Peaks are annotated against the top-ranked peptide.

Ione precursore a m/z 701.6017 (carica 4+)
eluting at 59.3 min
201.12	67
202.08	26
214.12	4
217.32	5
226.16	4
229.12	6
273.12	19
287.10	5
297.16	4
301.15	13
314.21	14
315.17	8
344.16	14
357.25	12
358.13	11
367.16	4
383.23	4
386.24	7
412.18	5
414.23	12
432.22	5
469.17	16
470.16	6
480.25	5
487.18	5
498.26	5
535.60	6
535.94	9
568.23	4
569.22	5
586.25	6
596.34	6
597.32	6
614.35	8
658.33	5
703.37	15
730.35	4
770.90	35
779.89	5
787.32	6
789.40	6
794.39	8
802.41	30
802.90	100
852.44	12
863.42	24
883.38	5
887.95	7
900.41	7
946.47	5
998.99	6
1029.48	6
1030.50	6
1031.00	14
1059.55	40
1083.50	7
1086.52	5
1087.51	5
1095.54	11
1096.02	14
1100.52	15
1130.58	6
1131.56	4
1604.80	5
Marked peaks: no ion series assigned
Ranking: none found

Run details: The biological source of the sample is Homo sapiens. Recorded for this sample: material: wound fluid; clinical group: fingertip amputation wound; treatment: silicone finger cap. Proteins were digested with trypsin. Which instrument? Q Exactive HF.